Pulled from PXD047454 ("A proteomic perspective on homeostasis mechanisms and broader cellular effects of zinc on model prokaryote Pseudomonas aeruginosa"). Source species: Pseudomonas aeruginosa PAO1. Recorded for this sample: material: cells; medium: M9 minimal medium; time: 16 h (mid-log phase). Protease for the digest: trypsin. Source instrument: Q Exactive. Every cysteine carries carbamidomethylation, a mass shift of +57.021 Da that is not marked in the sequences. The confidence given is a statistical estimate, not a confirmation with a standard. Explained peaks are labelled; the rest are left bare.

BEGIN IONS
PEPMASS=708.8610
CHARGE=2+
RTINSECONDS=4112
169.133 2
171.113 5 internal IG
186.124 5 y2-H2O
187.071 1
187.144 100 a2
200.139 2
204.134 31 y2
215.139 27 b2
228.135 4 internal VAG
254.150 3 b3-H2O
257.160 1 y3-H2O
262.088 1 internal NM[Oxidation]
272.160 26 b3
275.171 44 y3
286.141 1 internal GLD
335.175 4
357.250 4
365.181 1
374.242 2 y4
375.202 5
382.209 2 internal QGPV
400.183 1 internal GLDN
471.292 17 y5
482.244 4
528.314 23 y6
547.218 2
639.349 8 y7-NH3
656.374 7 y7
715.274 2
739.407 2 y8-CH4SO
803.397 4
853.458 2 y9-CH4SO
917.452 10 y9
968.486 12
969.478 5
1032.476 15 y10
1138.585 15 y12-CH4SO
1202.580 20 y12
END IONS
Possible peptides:
- TIGLDNM[Oxidation]QGPVAGK: 0.99
Modified residues: oxidation on M7 | Calculated mass: 1415.7079 Da | Protein match: Leucine-, isoleucine-, valine-, threonine-, and alanine-binding protein (braC, P21175) | Position in protein: 144-157 | Protein's organism: Pseudomonas aeruginosa | Precursor neutral mass: 1415.707 Da | Order taken from the database: T1-I2, N6-M7, G13-K14